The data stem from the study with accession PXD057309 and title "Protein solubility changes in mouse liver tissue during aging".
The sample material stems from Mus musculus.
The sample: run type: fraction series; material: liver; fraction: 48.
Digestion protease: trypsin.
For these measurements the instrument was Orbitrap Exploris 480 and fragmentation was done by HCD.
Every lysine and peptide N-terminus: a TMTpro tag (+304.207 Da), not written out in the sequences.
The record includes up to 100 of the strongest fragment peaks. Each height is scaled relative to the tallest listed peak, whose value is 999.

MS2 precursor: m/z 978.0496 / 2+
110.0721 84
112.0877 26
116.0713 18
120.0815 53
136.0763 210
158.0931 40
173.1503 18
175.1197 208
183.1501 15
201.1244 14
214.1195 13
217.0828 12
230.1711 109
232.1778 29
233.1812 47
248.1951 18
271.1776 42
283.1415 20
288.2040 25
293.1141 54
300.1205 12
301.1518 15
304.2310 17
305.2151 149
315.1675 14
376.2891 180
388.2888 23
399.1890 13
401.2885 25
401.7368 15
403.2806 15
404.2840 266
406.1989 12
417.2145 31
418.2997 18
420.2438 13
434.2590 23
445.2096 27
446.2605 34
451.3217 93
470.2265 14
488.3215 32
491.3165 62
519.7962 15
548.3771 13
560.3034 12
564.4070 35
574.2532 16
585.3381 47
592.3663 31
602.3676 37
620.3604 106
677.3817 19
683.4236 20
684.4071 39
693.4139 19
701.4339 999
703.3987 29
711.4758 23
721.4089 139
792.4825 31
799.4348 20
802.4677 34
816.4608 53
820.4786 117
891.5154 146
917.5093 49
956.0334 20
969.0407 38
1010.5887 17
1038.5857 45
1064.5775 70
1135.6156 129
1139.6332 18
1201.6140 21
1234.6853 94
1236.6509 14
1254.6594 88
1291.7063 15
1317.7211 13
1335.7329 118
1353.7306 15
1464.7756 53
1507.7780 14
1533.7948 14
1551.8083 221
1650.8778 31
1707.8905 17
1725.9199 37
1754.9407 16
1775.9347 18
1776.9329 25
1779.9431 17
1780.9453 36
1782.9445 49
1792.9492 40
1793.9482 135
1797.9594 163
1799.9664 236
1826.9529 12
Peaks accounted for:
175.1197	y1
288.2040	y2
401.2885	y3
488.3215	y4
602.3676	y5
701.4339	y6
816.4608	y7
917.5093	y8
1064.5775	y9
1135.6156	y10
1234.6853	y11
1335.7329	y12
1464.7756	y13
1551.8083	y14
404.2840	b1
491.3165	b2
620.3604	b3
721.4089	b4
820.4786	b5
891.5154	b6
1038.5857	b7
1139.6332	b8
1254.6594	b9
1353.7306	b10
158.0931	y1-NH3
271.1776	y2-NH3
585.3381	y5-NH3
683.4236	y6-H2O
684.4071	y6-NH3
799.4348	y7-NH3
1317.7211	y12-H2O
1533.7948	y14-H2O
703.3987	b4-H2O
802.4677	b5-H2O
1236.6509	b9-H2O
376.2891	a1
592.3663	a3
693.4139	a4
792.4825	a5
1010.5887	a7
969.0407	precursor-H2O²⁺
201.1244	TV internal
214.1195	VN internal
217.0828	SE internal
283.1415	VNS-H2O internal
301.1518	VNS internal
315.1675	NSI internal
112.0877	Imm-R-NH3
120.0815	Imm-F
305.2151	intact tag
What it could be:
#1 VSETVAFTDVNSILR, 0.99
Elemental formula: C80[13C]7H144N20[15N]2O28 | Error: +7.7 ppm | Backbone bonds with an ion: 14 of 14 | Protein: Bifunctional glutamate/proline--tRNA ligase (Eprs1, Q8CGC7) | Protein's organism: Mus musculus | Measured neutral mass: 1954.085 Da | Stretches of unproven order: none